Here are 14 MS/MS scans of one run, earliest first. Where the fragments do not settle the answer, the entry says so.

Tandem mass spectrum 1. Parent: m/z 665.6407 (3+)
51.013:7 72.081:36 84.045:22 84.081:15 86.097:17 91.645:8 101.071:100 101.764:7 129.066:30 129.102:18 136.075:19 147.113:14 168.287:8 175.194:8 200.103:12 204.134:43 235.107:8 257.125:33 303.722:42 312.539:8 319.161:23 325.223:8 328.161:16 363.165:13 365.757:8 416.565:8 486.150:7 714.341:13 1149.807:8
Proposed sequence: GAQAYVN[Deamidated]GGSRPDDSTVDGK
P(correct): 0.85
Other candidates: anything else (0.15)
Share of listed intensity explained: 72%
Matched peaks:
mz,ion
72.081,imm. V
84.045,imm. Q-NH3
84.081,imm. K-NH3
101.071,a2
129.066,b2
129.102,y1-H2O
136.075,imm. Y
147.113,y1
200.103,AQ internal
204.134,y2
235.107,AY internal
257.125,b3
319.161,y3
328.161,b4
363.165,QAY internal

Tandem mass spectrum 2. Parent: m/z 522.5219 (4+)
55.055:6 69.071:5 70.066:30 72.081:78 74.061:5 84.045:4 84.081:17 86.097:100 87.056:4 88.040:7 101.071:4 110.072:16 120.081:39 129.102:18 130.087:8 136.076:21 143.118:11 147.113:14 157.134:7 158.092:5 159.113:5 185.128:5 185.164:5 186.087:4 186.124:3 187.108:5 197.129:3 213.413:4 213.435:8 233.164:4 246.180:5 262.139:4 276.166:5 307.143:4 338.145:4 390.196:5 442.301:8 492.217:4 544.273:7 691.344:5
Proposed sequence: KAEGSAFIVTNNHVIDGADK isolated at M+1
P(correct): 0.60
Other candidates: anything else (0.40)
Matched peaks:
mz,ion
72.081,imm. V
74.061,y1^2+
84.045,imm. E-H2O
84.081,imm. K-NH3
86.097,imm. L/I
87.056,imm. N
88.040,imm. D
110.072,imm. H
120.081,imm. F
129.102,y1-H2O
130.087,y1-NH3
147.113,y1
262.139,y2
390.196,y4
544.273,b6
691.344,b7

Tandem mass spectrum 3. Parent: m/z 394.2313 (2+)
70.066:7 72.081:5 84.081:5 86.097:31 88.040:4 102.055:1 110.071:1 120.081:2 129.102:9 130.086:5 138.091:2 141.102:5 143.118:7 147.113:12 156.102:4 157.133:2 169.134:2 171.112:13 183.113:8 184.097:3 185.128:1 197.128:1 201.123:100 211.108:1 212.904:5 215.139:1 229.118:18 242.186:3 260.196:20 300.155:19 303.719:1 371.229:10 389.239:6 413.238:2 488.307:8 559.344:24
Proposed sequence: DLAVELK
P(correct): 0.95
Other candidates: DLAIDIK (0.05)
Share of listed intensity explained: 88%
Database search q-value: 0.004
Taxon: Fructobacillus tropaeoli
Matched peaks (first sequence):
mz,ion
72.081,imm. V
84.081,imm. K-NH3
86.097,imm. L/I
88.040,a1
102.055,imm. E
129.102,y1-H2O
130.086,y1-NH3
143.118,AV-CO internal
147.113,y1
157.133,LA-CO internal
171.112,AV internal
185.128,LA internal
201.123,a2
211.108,b2-H2O
229.118,b2
242.186,y2-H2O
260.196,y2
300.155,b3
371.229,y3-H2O
389.239,y3
413.238,LAVE internal
488.307,y4
559.344,y5

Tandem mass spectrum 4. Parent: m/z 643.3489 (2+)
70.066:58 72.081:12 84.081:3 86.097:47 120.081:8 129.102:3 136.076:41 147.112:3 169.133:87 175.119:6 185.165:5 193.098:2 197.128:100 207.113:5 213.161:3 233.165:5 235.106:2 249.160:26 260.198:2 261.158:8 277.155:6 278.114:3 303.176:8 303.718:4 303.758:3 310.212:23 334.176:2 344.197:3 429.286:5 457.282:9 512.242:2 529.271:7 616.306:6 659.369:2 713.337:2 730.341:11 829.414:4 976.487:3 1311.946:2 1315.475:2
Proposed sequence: PVIFVNSPEQR
P(correct): 0.99
Share of listed intensity explained: 78%
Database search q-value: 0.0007
Taxon: Fructobacillus tropaeoli
Matched peaks:
mz,ion
70.066,imm. P
72.081,imm. V
86.097,imm. L/I
120.081,imm. F
169.133,a2
175.119,y1
185.165,VI-CO internal
197.128,b2
213.161,VI internal
233.165,IF-CO internal
261.158,IF internal
303.176,y2
310.212,b3
429.286,a4
457.282,b4
512.242,y4-NH3
529.271,y4
616.306,y5
730.341,y6
829.414,y7
976.487,y8

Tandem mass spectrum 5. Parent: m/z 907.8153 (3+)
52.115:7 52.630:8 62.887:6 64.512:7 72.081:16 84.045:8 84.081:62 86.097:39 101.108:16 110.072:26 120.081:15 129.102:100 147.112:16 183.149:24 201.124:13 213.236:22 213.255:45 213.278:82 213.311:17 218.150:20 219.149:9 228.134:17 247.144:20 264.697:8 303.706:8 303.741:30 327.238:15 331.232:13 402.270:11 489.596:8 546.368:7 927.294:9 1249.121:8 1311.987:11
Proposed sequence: KVVQTPGSSEHQTGLAIDLAGNDALAK isolated at M+1
P(correct): 0.60
Other candidates: anything else (0.40)
Matched peaks:
mz,ion
72.081,imm. V
84.045,imm. E-H2O
84.081,imm. K-NH3
86.097,imm. L/I
101.108,a1
110.072,imm. H
129.102,y1-H2O
147.112,y1
201.124,y2-NH3
218.150,y2
219.149,b4-H2O^2+
327.238,b3
331.232,y3
402.270,y4

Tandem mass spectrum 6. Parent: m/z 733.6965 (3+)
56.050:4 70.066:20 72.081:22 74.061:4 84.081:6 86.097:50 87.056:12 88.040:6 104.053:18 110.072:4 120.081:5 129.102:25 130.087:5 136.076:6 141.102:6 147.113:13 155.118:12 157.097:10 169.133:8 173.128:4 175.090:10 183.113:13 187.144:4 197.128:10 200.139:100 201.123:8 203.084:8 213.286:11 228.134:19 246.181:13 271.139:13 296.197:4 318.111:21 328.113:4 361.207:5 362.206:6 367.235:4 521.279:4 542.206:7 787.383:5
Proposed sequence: unassigned

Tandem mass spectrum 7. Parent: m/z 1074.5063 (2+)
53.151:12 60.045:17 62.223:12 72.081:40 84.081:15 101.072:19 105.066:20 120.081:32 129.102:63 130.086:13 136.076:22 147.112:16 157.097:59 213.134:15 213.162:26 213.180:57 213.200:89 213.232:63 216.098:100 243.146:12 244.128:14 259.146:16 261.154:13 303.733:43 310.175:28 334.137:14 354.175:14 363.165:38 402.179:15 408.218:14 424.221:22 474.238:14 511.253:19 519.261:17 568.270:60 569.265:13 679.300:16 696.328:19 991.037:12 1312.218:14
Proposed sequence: GVSQFFADEQAGTIQGSNYK isolated at M+1
P(correct): 0.90
Share of listed intensity explained: 59%
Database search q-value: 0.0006
Taxon: Fructobacillus tropaeoli
Matched peaks:
mz,ion
60.045,imm. S
72.081,imm. V
84.081,imm. K-NH3
101.072,imm. Q
120.081,imm. F
129.102,a2
130.086,y1-NH3
136.076,imm. Y
147.112,y1
157.097,b2
216.098,SQ internal
244.128,b3
310.175,y2
334.137,FAD internal
354.175,b4-H2O
363.165,SQF internal
424.221,y3
511.253,y4
519.261,b5
568.270,y5
679.300,y6-NH3
696.328,y6

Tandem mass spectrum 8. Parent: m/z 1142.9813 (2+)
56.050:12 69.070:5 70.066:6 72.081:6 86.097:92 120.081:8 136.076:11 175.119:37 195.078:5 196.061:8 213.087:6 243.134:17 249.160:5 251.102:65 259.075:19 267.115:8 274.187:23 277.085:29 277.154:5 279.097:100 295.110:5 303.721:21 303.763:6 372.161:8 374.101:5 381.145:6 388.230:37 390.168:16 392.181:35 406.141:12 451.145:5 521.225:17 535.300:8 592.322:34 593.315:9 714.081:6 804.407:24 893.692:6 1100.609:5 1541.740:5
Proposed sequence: DYIEM[Oxidation]FGDDYNTPDGFNVR isolated at M+1
P(correct): 0.99
Share of listed intensity explained: 85%
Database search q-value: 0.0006
Taxon: Fructobacillus tropaeoli
Matched peaks:
mz,ion
70.066,imm. P
72.081,imm. V
86.097,imm. L/I
120.081,imm. F
136.076,imm. Y
175.119,y1
213.087,PD internal
243.134,IE internal
249.160,YI-CO internal
251.102,a2
259.075,EM[Oxidation]-H2O internal
267.115,M[Oxidation]F-CO internal
274.187,y2
277.085,EM[Oxidation] internal
277.154,YI internal
279.097,b2
295.110,M[Oxidation]F internal
372.161,IEM[Oxidation]-H2O internal
388.230,y3
390.168,IEM[Oxidation] internal
392.181,b3
451.145,GDDY internal
521.225,b4
535.300,y4
592.322,y5
804.407,y7

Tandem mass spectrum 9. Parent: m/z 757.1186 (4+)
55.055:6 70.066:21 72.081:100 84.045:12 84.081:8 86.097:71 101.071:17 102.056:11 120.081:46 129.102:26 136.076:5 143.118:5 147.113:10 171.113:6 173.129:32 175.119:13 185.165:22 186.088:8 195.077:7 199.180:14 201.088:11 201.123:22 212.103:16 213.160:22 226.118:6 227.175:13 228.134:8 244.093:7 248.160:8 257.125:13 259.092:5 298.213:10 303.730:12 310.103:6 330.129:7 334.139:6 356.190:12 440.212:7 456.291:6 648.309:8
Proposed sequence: NPDLANKDQVAEEVGAGAVVFHDLMNDR isolated at M+1
P(correct): 0.55
Other candidates: anything else (0.45)
Matched peaks:
mz,ion
70.066,imm. P
72.081,imm. V
84.045,imm. E-H2O
84.081,imm. K-NH3
86.097,imm. L/I
101.071,imm. Q
102.056,imm. E
120.081,imm. F
143.118,VA-CO internal
171.113,VA internal
175.119,y1
186.088,AN internal
195.077,b2-NH3
201.088,AE internal
212.103,b2
228.134,QV internal
244.093,DQ internal
257.125,GAGA internal
259.092,EE internal
310.103,b3-NH3
330.129,AEE internal
440.212,b4
648.309,y5

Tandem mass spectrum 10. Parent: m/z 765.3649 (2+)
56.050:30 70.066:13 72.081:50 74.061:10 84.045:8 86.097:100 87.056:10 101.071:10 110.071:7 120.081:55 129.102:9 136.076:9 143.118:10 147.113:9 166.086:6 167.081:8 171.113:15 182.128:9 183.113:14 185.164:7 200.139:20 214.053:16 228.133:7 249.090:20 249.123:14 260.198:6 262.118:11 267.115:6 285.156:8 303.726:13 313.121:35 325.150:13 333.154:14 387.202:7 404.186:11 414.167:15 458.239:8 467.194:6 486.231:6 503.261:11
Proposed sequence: VAFNAVENSIATM[Oxidation]F
P(correct): 0.55
Other candidates: anything else (0.45)
Matched peaks:
mz,ion
72.081,imm. V
74.061,imm. T
84.045,imm. E-H2O
86.097,imm. L/I
87.056,imm. N
120.081,imm. F
143.118,a2
166.086,y1
171.113,b2
249.090,TM[Oxidation] internal
249.123,y2-CH4SO
262.118,FN internal
285.156,NAV internal
313.121,y2
333.154,AFN internal
414.167,y3
467.194,y4-H2O
486.231,b5-NH3
503.261,b5

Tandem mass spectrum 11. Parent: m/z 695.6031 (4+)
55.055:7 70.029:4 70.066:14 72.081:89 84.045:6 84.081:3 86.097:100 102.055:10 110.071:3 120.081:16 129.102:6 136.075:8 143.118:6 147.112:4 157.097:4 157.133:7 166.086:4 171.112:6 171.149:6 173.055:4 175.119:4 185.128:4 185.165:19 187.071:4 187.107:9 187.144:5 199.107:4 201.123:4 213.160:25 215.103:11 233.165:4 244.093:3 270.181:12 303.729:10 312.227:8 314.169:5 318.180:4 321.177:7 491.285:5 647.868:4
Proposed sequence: N[Deamidated]GGINHTYGGEVDVAPTIEHLLGISSK
P(correct): 0.35
Other candidates: anything else (0.65)
Matched peaks:
mz,ion
70.066,imm. P
72.081,imm. V
84.045,imm. E-H2O
84.081,imm. K-NH3
86.097,imm. L/I
102.055,imm. E
110.071,imm. H
129.102,y1-H2O
136.075,imm. Y
143.118,GI-CO internal
147.112,y1
171.112,GI internal
173.055,b2
187.071,GE internal
187.107,VD-CO internal
199.107,PT internal
201.123,IS internal
215.103,VD internal
244.093,GGE internal
314.169,VDV internal
321.177,y3
491.285,y5
647.868,y12^2+

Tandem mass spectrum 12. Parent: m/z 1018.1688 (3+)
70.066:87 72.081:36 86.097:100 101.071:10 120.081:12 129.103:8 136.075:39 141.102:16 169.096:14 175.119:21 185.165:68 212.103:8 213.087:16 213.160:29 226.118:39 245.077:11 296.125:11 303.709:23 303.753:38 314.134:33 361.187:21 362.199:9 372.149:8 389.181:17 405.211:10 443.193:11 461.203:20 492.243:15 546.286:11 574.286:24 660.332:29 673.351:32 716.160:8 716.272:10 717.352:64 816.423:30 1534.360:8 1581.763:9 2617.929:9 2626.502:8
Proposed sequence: VIPDTFIVAYDEQENPAGYIVGPASTER isolated at M+1
P(correct): 0.80
Other candidates: VIPDTFIVAYDEQEN[Deamidated]PAGYIVGPASTER (0.05); anything else (0.15)
Taxon: Fructobacillus tropaeoli
Matched peaks (first sequence):
mz,ion
70.066,imm. P
72.081,imm. V
86.097,imm. L/I
101.071,imm. Q
120.081,imm. F
136.075,imm. Y
141.102,PA-CO internal
169.096,PA internal
175.119,y1
185.165,a2
212.103,NP internal
213.087,PD internal
213.160,b2
226.118,PAG internal
245.077,DE internal
296.125,PDT-H2O internal
314.134,PDT internal
389.181,PAGY internal
405.211,y3
461.203,PDTF internal
492.243,y4
574.286,PDTFI internal
660.332,y6
673.351,b6
717.352,y7
816.423,y8

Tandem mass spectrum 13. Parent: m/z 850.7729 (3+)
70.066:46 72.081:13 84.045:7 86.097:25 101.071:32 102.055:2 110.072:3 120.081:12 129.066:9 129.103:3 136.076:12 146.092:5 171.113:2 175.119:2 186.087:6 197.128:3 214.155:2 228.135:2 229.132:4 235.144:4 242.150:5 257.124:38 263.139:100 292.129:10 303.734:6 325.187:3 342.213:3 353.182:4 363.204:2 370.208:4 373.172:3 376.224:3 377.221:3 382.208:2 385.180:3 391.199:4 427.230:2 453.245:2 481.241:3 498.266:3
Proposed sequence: AGQIGAYVGTDPTADSLHLGHLIPF
P(correct): 0.85
Other candidates: anything else (0.15)
Share of listed intensity explained: 89%
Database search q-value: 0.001
Taxon: Fructobacillus tropaeoli
Termini: one end was not made by the enzyme
Matched peaks:
mz,ion
70.066,imm. P
72.081,imm. V
84.045,imm. Q-NH3
86.097,imm. L/I
101.071,a2
110.072,imm. H
120.081,imm. F
129.066,b2
136.076,imm. Y
171.113,IG internal
186.087,GQ internal
214.155,QI-CO internal
229.132,a3
242.150,QI internal
257.124,b3
263.139,y2
292.129,GAY internal
342.213,a4
353.182,b4-NH3
370.208,b4
373.172,VGTD internal
376.224,y3
391.199,GAYV internal
427.230,b5
481.241,b6-NH3
498.266,b6

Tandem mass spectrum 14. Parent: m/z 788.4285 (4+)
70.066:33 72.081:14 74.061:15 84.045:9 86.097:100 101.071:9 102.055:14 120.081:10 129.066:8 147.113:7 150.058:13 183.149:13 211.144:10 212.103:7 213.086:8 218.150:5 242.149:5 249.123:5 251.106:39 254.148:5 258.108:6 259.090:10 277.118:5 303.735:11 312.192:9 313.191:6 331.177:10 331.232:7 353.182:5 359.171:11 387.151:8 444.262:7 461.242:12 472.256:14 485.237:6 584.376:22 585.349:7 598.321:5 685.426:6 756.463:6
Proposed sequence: LDQQLQAIGAEELPGGFLITGGNAATPGVLAK isolated at M+1
P(correct): 0.90
Share of listed intensity explained: 71%
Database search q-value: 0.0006
Taxon: Fructobacillus tropaeoli
Matched peaks:
mz,ion
70.066,imm. P
72.081,imm. V
74.061,y1^2+
84.045,imm. E-H2O
86.097,imm. L/I
101.071,imm. Q
102.055,imm. E
120.081,imm. F
129.066,GA internal
147.113,y1
183.149,LP-CO internal
211.144,LP internal
212.103,PGG internal
218.150,y2
242.149,QL internal
254.148,PGV internal
258.108,GAE internal
331.232,y3
359.171,PGGF internal
387.151,GAEE internal
472.256,PGGFL internal
485.237,b4
584.376,y6
598.321,b5
685.426,y7
756.463,y8

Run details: The biological material was derived from Fructobacillus tropaeoli. The study examines how the lactic acid bacterium Fructobacillus tropaeoli CRL 2034 makes selenoproteins. Cells were grown with 0 or 5 ppm selenium, and their cell-free extracts were separated by size-exclusion chromatography with selenium detection by ICP-MS. The main selenium peak was then digested and analysed by shotgun proteomics. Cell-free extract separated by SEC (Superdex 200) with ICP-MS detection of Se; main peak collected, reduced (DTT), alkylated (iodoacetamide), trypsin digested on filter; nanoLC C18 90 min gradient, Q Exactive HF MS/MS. Conditions of this sample: strain: CRL 2034; material: cell-free extract; medium: MRSf; time: 24 h growth; extract: size-exclusion chromatography selenium peak fraction, trypsin digest. Peptides were produced with trypsin as the protease. Setup: Q Exactive HF, HCD.